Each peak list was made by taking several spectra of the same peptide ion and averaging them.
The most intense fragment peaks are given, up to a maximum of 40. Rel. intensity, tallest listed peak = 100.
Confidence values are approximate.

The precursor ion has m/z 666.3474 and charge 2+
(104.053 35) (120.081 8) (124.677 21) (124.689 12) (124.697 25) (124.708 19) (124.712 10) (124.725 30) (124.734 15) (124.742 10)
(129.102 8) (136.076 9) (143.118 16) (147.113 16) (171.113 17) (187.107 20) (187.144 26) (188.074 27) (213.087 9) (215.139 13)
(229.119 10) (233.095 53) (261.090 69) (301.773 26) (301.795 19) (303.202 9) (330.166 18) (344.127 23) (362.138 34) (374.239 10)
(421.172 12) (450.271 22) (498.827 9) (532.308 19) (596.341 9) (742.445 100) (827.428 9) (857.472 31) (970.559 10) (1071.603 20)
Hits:
  [Propionyl]-M[Oxidation]GTLDPLGTNIK (confidence 99%)
Elemental formula: C57H98N14O20S | Monoisotopic mass: 1330.6803 Da | Cleavages seen: 7 of 11 | Species: Escherichia coli | Order taken from the database: M1-G2, P6-L7, G8-T9, N10-I11
Fragment assignments: 104.053 = Imm-M, 129.102 = y1-H2O+, 143.118 = internal-LG-CO, 147.113 = y1+, 171.113 = internal-LG, 187.144 = internal-TL-CO, 213.087 = internal-DP, 215.139 = internal-TL, 229.119 = internal-LD, 233.095 = a2+, 261.090 = b2+, 330.166 = internal-TLD, 344.127 = b3-H2O+, 362.138 = b3+, 374.239 = y3+, 532.308 = y5+, 596.341 = internal-PLGTNI, 742.445 = y7+, 857.472 = y8+, 970.559 = y9+, 1071.603 = y10+

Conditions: Taxonomy: Escherichia coli. Peptide fragmentation: HCD.